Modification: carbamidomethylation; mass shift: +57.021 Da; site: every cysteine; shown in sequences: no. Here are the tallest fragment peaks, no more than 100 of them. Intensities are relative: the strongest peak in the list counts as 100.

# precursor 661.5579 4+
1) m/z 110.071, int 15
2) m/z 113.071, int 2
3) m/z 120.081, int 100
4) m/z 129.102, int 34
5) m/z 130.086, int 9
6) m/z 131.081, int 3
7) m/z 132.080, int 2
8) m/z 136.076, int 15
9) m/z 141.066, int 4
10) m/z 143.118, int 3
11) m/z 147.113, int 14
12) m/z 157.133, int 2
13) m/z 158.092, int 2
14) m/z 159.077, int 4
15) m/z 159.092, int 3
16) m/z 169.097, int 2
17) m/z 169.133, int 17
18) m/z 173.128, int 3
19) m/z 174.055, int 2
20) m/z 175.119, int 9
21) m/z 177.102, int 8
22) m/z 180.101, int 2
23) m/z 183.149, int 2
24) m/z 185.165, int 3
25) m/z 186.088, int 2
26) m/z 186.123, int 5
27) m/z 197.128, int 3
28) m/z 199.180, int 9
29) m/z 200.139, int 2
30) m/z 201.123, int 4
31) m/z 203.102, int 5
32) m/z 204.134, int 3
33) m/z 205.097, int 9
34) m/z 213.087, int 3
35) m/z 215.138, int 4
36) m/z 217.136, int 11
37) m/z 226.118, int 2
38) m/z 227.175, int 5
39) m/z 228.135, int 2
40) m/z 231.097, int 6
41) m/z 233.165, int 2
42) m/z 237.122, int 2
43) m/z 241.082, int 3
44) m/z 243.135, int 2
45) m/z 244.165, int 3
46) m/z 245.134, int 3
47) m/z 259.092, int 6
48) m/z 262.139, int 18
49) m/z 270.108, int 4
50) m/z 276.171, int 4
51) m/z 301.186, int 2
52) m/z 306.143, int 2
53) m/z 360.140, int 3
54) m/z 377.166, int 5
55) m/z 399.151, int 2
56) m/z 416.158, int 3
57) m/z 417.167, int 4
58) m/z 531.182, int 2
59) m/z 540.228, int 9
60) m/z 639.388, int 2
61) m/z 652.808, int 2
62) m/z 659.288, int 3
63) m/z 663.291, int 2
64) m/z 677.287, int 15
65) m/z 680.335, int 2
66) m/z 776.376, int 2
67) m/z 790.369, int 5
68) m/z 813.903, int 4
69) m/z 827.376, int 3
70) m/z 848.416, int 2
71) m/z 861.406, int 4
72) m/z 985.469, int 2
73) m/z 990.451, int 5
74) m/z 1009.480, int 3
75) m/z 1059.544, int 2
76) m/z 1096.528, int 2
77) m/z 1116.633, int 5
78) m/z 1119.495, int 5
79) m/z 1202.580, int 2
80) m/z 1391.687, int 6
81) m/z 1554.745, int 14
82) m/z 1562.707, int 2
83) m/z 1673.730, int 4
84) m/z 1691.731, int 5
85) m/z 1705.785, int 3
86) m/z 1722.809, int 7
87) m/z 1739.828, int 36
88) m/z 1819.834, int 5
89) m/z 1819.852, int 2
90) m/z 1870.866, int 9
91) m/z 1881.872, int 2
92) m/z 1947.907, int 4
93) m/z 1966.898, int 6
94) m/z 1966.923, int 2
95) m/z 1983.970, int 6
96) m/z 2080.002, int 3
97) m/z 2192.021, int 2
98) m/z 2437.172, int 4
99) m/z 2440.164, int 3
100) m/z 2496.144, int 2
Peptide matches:
1. FGTEELFKEEEGKEEAIHYDDK (99%)
Modifications: none
Molecular formula: C117H171N27O43
Calculated monoisotopic mass: 2642.2024 Da
Mass error: +0.0 ppm
Organism: Spodoptera frugiperda
Precursor neutral mass: 2642.202 Da
Explained peaks:
ion	m/z
y1	147.113
y2	262.139
y3	377.166
y4	540.228
y5	677.287
y6	790.369
y7	861.406
y8	990.451
y9	1119.495
y11 2+	652.808
y13	1562.707
y14	1691.731
y15	1819.834
y16	1966.898
y17	2080.002
y21	2496.144
b2	205.097
b3	306.143
b14 2+	827.376
b17	1966.923
y1-H2O	129.102
y1-NH3	130.086
y3-NH3	360.140
y14-H2O	1673.730
y18-NH3	2192.021
a2	177.102
internal-GT-CO	131.081
internal-GT-H2O	141.066
internal-GT	159.077
internal-GK	186.123
internal-TE-CO	203.102
internal-TE-H2O	213.087
internal-EL-CO	215.138
internal-TE	231.097
internal-EE-H2O	241.082
internal-EL	243.135
internal-EE	259.092
internal-FK	276.171
internal-HYD	416.158
internal-HYDD	531.182
immonium H	110.071
immonium F	120.081
immonium Y	136.076

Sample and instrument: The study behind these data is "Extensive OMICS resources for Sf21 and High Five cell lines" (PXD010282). Species in the dataset: Spodoptera frugiperda and Trichoplusia ni. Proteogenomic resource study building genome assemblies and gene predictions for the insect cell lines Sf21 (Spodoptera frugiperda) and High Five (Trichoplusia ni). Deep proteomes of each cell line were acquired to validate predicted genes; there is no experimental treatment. Sample conditions: strain: Sf21; material: cells; extract: tryptic peptides, high pH reversed-phase prefractionated; method: MaxQuant Andromeda peak list, HCD FTMS. The protein sample was treated with trypsin for digestion. These are deconvoluted peaks, so an ion of higher charge, the precursor included, can appear at its 1+ m/z.